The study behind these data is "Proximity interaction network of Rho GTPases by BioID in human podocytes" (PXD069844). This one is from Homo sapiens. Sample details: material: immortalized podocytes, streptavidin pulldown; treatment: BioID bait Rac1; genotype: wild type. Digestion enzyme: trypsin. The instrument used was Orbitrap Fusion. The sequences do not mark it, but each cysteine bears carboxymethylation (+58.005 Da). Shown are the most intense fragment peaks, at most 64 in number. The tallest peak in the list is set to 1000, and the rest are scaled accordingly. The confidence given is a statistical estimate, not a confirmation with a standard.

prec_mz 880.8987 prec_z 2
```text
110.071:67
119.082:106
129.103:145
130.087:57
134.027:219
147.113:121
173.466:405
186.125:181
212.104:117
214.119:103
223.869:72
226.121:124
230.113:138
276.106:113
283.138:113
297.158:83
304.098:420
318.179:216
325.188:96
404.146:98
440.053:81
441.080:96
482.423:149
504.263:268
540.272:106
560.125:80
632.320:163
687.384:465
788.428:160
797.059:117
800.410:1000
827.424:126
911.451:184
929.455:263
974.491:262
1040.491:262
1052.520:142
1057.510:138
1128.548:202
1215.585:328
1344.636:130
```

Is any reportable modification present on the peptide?
No.

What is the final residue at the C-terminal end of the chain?
Lysine (K).

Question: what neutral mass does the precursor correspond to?
That works out to 1759.783 Da: (m/z − 1.00728) × 2.

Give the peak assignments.
147.113 = y1 | 318.179 = y3 | 504.263 = y4 | 632.320 = y6 | 800.410 = y8 | 929.455 = y9 | 1057.510 = y10 | 1128.548 = y11 | 1215.585 = y12 | 1344.636 = y13 | 304.098 = b3 | 129.103 = y1-H2O | 130.087 = y1-NH3 | 911.451 = y9-H2O | 1040.491 = y10-NH3 | 276.106 = a3 | 226.121 = PAG internal | 297.158 = PAGA internal

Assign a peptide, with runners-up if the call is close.
AACLESAQEPAGAWGNK
Confidence: near certain